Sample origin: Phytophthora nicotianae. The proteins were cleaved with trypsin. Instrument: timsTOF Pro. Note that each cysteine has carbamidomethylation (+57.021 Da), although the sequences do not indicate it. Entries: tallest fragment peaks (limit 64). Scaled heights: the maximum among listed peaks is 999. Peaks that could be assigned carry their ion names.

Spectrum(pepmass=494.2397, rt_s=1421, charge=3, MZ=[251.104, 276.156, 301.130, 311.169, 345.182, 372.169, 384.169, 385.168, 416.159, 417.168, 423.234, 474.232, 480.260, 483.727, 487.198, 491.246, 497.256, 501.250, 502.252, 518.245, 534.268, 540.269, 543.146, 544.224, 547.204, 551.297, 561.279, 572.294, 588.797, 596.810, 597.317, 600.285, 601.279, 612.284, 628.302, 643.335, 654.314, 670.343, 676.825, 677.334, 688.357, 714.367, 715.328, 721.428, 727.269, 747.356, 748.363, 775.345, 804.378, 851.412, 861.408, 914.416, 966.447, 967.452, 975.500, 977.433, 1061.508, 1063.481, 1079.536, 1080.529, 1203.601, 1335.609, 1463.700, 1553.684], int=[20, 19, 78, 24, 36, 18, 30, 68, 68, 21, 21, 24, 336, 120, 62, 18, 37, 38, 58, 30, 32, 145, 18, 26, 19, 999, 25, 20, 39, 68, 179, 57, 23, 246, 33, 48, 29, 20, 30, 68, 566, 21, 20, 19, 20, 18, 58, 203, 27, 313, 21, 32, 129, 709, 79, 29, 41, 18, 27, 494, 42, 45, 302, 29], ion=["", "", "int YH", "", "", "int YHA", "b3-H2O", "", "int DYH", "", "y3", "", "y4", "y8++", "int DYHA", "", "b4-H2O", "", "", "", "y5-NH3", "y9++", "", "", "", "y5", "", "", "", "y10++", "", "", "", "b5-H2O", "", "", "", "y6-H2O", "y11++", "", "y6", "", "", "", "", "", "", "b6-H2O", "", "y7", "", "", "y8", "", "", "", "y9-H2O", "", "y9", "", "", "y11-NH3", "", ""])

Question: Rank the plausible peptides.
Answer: QCLLDYHAGFTR
How sure: secure
Runners-up: none found

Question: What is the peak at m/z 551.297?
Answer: At m/z 551.297: y5, corresponding to the last 5 residues (AGFTR), charge 1+.